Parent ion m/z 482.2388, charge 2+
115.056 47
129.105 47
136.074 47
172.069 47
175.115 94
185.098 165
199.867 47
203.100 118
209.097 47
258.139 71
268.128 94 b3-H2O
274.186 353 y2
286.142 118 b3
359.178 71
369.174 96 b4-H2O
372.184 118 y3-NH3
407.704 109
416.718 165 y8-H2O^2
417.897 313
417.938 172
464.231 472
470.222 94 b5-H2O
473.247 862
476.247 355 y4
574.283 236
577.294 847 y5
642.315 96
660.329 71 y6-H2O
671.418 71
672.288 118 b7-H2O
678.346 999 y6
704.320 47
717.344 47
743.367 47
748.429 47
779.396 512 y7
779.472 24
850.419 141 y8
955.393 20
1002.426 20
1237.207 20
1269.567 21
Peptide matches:
1) (+42.01)-AATTTSDVR, 99%
Mass error: -4.0 ppm
Explained intensity: 54%
Cleavages seen: 6 of 8
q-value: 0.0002
Taxon: Actinidia chinensis
Measured neutral mass: 962.463 Da
Order not fixed by the main ion series: S6-D7, V8-R9

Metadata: The biological source of the sample is Actinidia chinensis. Recorded for this sample: material: extracellular vesicles from pollen; treatment: germinated pollen; medium: germination medium (10% sucrose, boric acid, calcium nitrate). The peptides come from proteins digested with trypsin. Acquired on TripleTOF 6600.